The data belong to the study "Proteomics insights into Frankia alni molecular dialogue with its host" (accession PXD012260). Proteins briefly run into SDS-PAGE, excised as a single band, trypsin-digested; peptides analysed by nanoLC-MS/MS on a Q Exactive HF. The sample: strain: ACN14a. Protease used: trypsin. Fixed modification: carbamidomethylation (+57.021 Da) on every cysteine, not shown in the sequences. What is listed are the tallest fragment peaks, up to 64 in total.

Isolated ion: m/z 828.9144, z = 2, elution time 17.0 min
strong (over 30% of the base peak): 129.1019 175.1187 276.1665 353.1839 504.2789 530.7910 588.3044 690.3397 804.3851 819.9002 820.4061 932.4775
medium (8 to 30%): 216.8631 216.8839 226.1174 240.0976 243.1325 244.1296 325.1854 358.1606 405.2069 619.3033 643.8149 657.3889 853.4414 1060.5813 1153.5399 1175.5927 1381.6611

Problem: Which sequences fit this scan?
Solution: (pyro)-QQLEDKKNADVETR, firm

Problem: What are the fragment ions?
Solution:
y1: 175.12
y2: 276.17
y3: 405.21
y4: 504.28
y5: 619.30
y6: 690.34
y7: 804.39
y8: 932.48
y9: 1060.58
y9(2+): 530.79
y10: 1175.59
y10(2+): 588.30
b2: 240.10
b3: 353.18
b7: 853.44
b10: 1153.54
b12: 1381.66
y11-18(2+): 643.81
a3: 325.19
precursor-18(2+): 819.90
precursor-17(2+): 820.41
internal LE: 243.13
internal DK: 244.13
internal LED: 358.16

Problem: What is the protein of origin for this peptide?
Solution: DNA-directed RNA polymerase subunit beta' (rpoC, Q0RRS9), residues 160 to 173.

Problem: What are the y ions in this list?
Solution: y1, y2, y3, y4, y5, y6, y7, y8, y9 and y10.

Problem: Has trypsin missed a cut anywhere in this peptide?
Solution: Yes; the enzyme missed 2, after K6 and K7.

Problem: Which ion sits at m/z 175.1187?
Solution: m/z 175.1187, ion y1, the last residue (R), charge 1+.